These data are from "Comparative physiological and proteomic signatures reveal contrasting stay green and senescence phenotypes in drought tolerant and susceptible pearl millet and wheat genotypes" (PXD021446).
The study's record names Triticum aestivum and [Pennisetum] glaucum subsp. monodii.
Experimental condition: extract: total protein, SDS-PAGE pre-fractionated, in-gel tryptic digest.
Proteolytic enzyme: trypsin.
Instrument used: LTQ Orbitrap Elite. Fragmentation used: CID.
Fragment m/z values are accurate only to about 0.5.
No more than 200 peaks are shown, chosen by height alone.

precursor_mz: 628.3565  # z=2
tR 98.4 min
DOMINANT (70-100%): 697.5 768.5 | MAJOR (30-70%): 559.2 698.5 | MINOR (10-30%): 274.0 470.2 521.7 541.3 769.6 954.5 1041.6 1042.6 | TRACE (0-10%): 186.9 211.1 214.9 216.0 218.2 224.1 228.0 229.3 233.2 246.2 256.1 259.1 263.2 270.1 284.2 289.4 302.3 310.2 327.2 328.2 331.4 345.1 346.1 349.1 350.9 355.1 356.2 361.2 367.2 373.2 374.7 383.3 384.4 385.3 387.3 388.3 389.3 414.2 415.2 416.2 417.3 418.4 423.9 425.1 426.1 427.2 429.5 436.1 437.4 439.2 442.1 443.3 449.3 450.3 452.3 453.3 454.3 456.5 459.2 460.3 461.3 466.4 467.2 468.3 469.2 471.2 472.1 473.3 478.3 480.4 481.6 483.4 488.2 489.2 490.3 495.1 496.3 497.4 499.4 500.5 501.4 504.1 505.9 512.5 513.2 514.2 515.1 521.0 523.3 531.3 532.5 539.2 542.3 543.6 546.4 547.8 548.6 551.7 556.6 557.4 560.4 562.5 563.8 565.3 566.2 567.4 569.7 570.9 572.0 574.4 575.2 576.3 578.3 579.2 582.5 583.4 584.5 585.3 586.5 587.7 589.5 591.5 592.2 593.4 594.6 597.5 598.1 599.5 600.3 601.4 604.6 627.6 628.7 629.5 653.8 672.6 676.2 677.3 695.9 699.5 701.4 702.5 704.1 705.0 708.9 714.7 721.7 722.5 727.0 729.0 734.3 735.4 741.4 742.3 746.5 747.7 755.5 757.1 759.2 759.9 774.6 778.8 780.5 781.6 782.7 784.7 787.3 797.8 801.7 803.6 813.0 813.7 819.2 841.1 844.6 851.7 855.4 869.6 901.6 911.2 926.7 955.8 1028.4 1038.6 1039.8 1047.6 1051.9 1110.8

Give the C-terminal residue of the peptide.
K, that is, lysine.

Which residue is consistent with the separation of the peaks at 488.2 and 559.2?
gap=71.0; residue=alanine (A); residue mass=71.0

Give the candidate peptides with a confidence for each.
DVSWAPVLGLAK
Estimated probability: 0.99
Alternatives: nothing close

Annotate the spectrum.
274.0 a3; 284.2 b3-H2O; 388.3 y4; 389.3 y4 isotope; 460.3 a4; 470.2 b4-H2O; 471.2 b4-H2O isotope; 488.2 b4; 489.2 b4 isotope; 501.4 y5; 512.5 y10-H2O++; 521.7 y10++; 531.3 a5; 541.3 b5-H2O; 542.3 b5-H2O isotope; 559.2 b5; 560.4 b5 isotope; 570.9 y11++; 583.4 y6-NH3; 584.5 y6-NH3 isotope; 697.5 y7; 698.5 y7 isotope; 755.5 b7; 768.5 y8; 769.6 y8 isotope; 954.5 y9; 1038.6 b10; 1041.6 y10; 1042.6 y10 isotope

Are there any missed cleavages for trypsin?
Zero.

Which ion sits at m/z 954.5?
The peak at m/z 954.5 is assigned to y9, which represents the last 9 residues (WAPVLGLAK), charge 1+.

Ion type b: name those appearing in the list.
b4, b5, b7 and b10.